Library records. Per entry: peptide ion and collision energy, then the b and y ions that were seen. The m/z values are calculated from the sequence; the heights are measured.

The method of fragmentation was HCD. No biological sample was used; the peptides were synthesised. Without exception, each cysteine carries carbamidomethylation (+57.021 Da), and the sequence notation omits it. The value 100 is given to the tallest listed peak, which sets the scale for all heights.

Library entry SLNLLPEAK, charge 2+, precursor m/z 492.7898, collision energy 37
147.113 [4%] "y1+"
201.123 [20%] "b2+"
218.150 [35%] "y2+"
279.168 [1%] "y5++"
315.166 [14%] "b3+"
347.193 [5%] "y3+"
428.250 [2%] "b4+"
444.245 [100%] "y4+"
557.329 [21%] "y5+"
670.413 [6%] "y6+"
767.430 [5%] "b7+"
784.456 [11%] "y7+"

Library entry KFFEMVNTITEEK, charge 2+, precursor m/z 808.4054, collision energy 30
147.113 [33%] "y1+"
276.155 [42%] "y2+"
405.198 [13%] "y3+"
423.239 [22%] "b3+"
499.244 [7%] "b8++"
506.246 [82%] "y4+"
552.282 [20%] "b4+"
606.310 [7%] "b10++"
619.330 [20%] "y5+"
683.322 [20%] "b5+"
720.377 [24%] "y6+"
744.358 [2%] "y12++"
782.391 [27%] "b6+"
834.420 [69%] "y7+"
896.433 [9%] "b7+"
933.489 [51%] "y8+"
997.481 [18%] "b8+"
1064.529 [60%] "y9+"
1110.565 [18%] "b9+"
1193.572 [56%] "y10+"
1211.613 [7%] "b10+"
1340.640 [100%] "y11+"
1469.698 [7%] "b12+"
1487.709 [42%] "y12+"

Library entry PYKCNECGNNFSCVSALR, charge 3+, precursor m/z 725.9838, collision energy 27
175.119 [7%] "y1+"
261.123 [7%] "b2+"
288.203 [2%] "y2+"
353.189 [3%] "y6++"
359.240 [6%] "y3+"
389.218 [3%] "b3+"
446.272 [33%] "y4+"
470.239 [2%] "y8++"
476.686 [3%] "b7++"
505.197 [2%] "b8++"
545.341 [23%] "y5+"
562.218 [9%] "b9++"
619.240 [20%] "b10++"
663.292 [2%] "b5+"
692.774 [15%] "b11++"
705.371 [41%] "y6+"
736.290 [3%] "b12++"
792.403 [100%] "y7+"
816.305 [2%] "b13++"
939.472 [35%] "y8+"
952.365 [6%] "b7+"
958.414 [13%] "y16++"
1009.387 [2%] "b8+"
1039.946 [12%] "y17++"
1053.515 [13%] "y9+"
1123.430 [2%] "b9+"
1224.579 [9%] "y11+"

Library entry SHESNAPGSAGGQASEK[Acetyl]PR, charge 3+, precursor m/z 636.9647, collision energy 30
175.119 [2%] "y1+"
225.098 [13%] "b2+"
272.172 [33%] "y2+"
329.680 [3%] "y5++"
354.141 [8%] "b3+"
365.198 [2%] "y6++"
390.667 [4%] "b8++"
434.183 [10%] "b9++"
441.173 [3%] "b4+"
442.277 [21%] "y3+"
469.702 [7%] "b10++"
498.212 [9%] "b11++"
526.723 [6%] "b12++"
571.320 [25%] "y4+"
590.753 [8%] "b13++"
626.253 [100%] "b6+"
642.321 [23%] "y13++"
658.352 [83%] "y5+"
723.306 [2%] "b7+"
729.389 [82%] "y6+"
734.308 [3%] "b16++"
780.327 [8%] "b8+"
857.448 [12%] "y7+"
867.359 [12%] "b9+"
914.469 [17%] "y8+"
938.396 [13%] "b10+"
971.490 [38%] "y9+"
995.418 [7%] "b11+"
1042.528 [7%] "y10+"
1052.439 [6%] "b12+"
1180.498 [4%] "b13+"
1186.581 [5%] "y12+"

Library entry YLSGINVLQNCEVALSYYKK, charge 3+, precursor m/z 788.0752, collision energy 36
147.113 [24%] "y1+"
275.208 [67%] "y2+"
277.155 [100%] "b2+"
364.187 [19%] "b3+"
421.208 [22%] "b4+"
438.271 [47%] "y3+"
534.292 [11%] "b5+"
601.334 [43%] "y4+"
630.818 [4%] "y10++"
648.335 [10%] "b6+"
687.840 [6%] "y11++"
688.366 [95%] "y5+"
747.404 [16%] "b7+"
751.869 [3%] "y12++"
801.451 [53%] "y6+"
808.411 [10%] "y13++"
857.945 [3%] "y14++"
860.488 [3%] "b8+"
872.488 [82%] "y7+"
971.556 [42%] "y8+"
988.546 [4%] "b9+"
1043.536 [2%] "y18++"
1100.599 [20%] "y9+"
1102.589 [3%] "b10+"
1260.629 [21%] "y10+"
1262.620 [6%] "b11+"
1374.672 [38%] "y11+"
1502.731 [20%] "y12+"
1615.815 [21%] "y13+"
1714.883 [2%] "y14+"

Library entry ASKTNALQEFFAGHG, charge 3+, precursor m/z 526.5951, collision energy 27
159.076 [7%] "b2+"
213.098 [19%] "y2+"
244.616 [4%] "y5++"
270.120 [30%] "y3+"
287.153 [3%] "b6++"
318.150 [12%] "y6++"
341.157 [44%] "y4+"
343.695 [10%] "b7++"
388.219 [3%] "b4+"
407.725 [13%] "b8++"
446.701 [7%] "y8++"
472.246 [12%] "b9++"
488.225 [52%] "y5+"
502.262 [10%] "b5+"
573.299 [100%] "b6+"
635.294 [55%] "y6+"
686.383 [36%] "b7+"
710.354 [6%] "y13++"
753.870 [6%] "y14++"
764.336 [60%] "y7+"
814.442 [6%] "b8+"
892.395 [31%] "y8+"
943.484 [10%] "b9+"
1090.553 [3%] "b10+"

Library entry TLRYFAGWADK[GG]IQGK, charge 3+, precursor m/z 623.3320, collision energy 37
147.113 [13%] "y1+"
186.124 [7%] "b3++"
204.134 [34%] "y2+"
215.139 [8%] "b2+"
332.193 [33%] "y3+"
371.240 [15%] "b3+"
445.277 [29%] "y4+"
498.259 [3%] "b8++"
533.777 [2%] "b9++"
534.303 [6%] "b4+"
681.372 [19%] "b5+"
687.415 [16%] "y5+"
752.409 [23%] "b6+"
802.442 [29%] "y6+"
809.430 [100%] "b7+"
873.479 [32%] "y7+"
995.510 [18%] "b8+"
1059.558 [2%] "y8+"
1066.547 [8%] "b9+"
1116.580 [3%] "y9+"
1181.574 [12%] "b10+"

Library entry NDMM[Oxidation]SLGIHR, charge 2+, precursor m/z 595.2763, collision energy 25
175.119 [41%] "y1+"
230.077 [51%] "b2+"
312.178 [62%] "y2+"
361.118 [36%] "b3+"
415.221 [15%] "y7++"
425.262 [10%] "y3+"
480.741 [100%] "y8++"
482.283 [79%] "y4+"
508.153 [28%] "b4+"
538.255 [41%] "y9++"
682.399 [77%] "y6+"
708.269 [3%] "b6+"
765.291 [5%] "b7+"
829.435 [69%] "y7+"
878.375 [5%] "b8+"
960.475 [33%] "y8+"
1015.434 [18%] "b9+"

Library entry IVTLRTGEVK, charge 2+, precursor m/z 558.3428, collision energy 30
147.113 [75%] "y1+"
213.160 [42%] "b2+"
246.181 [74%] "y2+"
314.207 [8%] "b3+"
432.245 [2%] "y4+"
435.756 [4%] "b8++"
452.267 [30%] "y8++"
501.801 [36%] "y9++"
533.293 [6%] "y5+"
583.393 [8%] "b5+"
689.394 [9%] "y6+"
741.462 [2%] "b7+"
802.478 [9%] "y7+"
870.504 [96%] "b8+"
903.526 [100%] "y8+"
969.573 [38%] "b9+"
1002.594 [17%] "y9+"

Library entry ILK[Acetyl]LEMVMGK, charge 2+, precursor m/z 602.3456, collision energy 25
147.113 [3%] "y1+"
204.134 [16%] "y2+"
227.175 [34%] "b2+"
335.175 [17%] "y3+"
397.281 [67%] "b3+"
434.243 [6%] "y4+"
489.262 [58%] "y8++"
510.365 [9%] "b4+"
545.804 [50%] "y9++"
565.284 [13%] "y5+"
639.408 [3%] "b5+"
694.326 [38%] "y6+"
770.448 [4%] "b6+"
807.410 [83%] "y7+"
869.516 [8%] "b7+"
977.516 [100%] "y8+"
1000.557 [5%] "b8+"
1057.578 [4%] "b9+"
1090.600 [13%] "y9+"

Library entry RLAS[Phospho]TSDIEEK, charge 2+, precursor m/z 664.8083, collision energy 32
147.113 [79%] "y1+"
270.192 [15%] "b2+"
276.155 [100%] "y2+"
341.230 [15%] "b3+"
405.198 [30%] "y3+"
518.282 [59%] "y4+"
609.276 [3%] "b5+"
633.309 [8%] "y5+"
720.341 [6%] "y6+"
811.335 [58%] "b7+"
821.389 [15%] "y7+"
924.419 [22%] "b8+"
1053.461 [33%] "b9+"
1182.504 [15%] "b10+"